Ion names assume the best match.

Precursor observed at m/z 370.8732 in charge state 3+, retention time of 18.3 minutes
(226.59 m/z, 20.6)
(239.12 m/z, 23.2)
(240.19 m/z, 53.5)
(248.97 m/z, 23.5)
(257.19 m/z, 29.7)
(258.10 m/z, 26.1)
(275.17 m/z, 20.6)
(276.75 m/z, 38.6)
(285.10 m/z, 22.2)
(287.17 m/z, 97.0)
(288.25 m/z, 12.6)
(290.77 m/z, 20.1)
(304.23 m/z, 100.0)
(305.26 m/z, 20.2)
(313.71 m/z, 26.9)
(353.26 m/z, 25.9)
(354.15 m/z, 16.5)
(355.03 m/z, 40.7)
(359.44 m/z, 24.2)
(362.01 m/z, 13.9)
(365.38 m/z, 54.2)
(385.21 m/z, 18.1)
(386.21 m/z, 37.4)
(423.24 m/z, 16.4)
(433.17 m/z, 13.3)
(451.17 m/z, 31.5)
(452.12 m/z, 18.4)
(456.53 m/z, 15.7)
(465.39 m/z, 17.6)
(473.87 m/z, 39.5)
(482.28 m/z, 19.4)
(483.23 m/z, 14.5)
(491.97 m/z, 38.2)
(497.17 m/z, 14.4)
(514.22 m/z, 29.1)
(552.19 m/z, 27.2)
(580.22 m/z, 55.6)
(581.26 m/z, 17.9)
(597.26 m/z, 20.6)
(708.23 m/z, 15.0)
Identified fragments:
| m/z | ion |
|---|---|
| 275.17 | y2 |
| 482.28 | y7++ |
| 304.23 | b2 |
| 451.17 | b3 |
| 580.22 | b4 |
| 290.77 | b4++ |
| 708.23 | b5 |
| 355.03 | b5++ |
| 385.21 | y3-H2O |
| 433.17 | b3-H2O |
| 423.24 | a3 |
| 581.26 | b4 13C |
Suggested sequence: FRFEQQKK 0.99
PTMs: none
Theoretical neutral mass: 1109.5982 Da
Explained intensity: 31%
Bond coverage: 6 of 7
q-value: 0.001
Protein: Translation initiation factor IF-3 (infC, P55872)
Residues the ladder does not order: none

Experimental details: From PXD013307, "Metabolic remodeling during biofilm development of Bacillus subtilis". The sample analysed here came from Bacillus subtilis subsp. subtilis NCIB 3610 = ATCC 6051 = DSM 10. Time-resolved study of metabolic remodeling during pellicle biofilm development in Bacillus subtilis, combining metabolomics, transcriptomics and proteomics. Biofilm cells were sampled at time points from 8 to 32 hours of growth; these runs are proteomic analyses of late biofilm time points. Cell pellets lysed in 6 M guanidine HCl with heating, methanol precipitation, reduction/alkylation (TCEP/CAA) in urea, overnight trypsin digestion, Strata-X desalting; peptides analysed by nanoLC-MS/MS on Orbitrap instruments. The sample: strain: NCIB 3610; material: pellicle biofilm cells; time: 32 h. The digestion used trypsin. For these spectra the fragmentation method was HCD. Low-resolution MS/MS; allow 0.5 m/z on fragment masses.